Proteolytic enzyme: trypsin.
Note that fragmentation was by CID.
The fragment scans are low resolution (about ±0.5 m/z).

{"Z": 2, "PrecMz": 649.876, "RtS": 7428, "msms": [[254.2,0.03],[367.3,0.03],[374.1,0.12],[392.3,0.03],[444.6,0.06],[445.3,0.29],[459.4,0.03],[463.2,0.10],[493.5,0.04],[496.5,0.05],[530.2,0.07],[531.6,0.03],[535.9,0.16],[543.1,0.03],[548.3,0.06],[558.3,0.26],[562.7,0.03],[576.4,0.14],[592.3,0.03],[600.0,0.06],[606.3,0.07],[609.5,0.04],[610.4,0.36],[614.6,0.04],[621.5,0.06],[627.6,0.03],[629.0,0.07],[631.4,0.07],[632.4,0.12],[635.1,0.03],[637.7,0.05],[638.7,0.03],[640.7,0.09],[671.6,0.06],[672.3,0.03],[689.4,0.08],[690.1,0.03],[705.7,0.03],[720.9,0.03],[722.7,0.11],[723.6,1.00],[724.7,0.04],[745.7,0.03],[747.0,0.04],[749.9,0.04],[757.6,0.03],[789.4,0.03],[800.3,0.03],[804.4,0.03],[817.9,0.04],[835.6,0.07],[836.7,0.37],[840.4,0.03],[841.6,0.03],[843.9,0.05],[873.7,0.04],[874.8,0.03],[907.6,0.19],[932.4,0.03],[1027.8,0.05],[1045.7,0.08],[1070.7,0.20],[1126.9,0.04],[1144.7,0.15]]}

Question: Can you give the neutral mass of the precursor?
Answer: The m/z less the proton mass (1.00728), all multiplied by 2, is 1297.737 Da.

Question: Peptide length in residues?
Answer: Residue count: 11.

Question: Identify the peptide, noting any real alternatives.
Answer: EVYAILNELVK[Label:13C(6)15N(2)] (near certain)

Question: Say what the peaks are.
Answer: 254.2 y2 | 367.3 y3 | 496.5 y4 | 610.4 y5 | 723.6 y6 | 836.7 y7 | 907.6 y8 | 1070.7 y9 | 535.9 y9++ | 392.3 b3 | 463.2 b4 | 576.4 b5 | 1045.7 b9 | 1144.7 b10 | 445.3 b4-H2O | 558.3 b5-H2O | 671.6 b6-H2O | 640.7 p-H2O++ | 724.7 y6 M+1

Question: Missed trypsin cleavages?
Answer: It has none.

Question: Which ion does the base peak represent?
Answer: At m/z 723.6: y6, corresponding to the last 6 residues (LNELVK), charge 1+.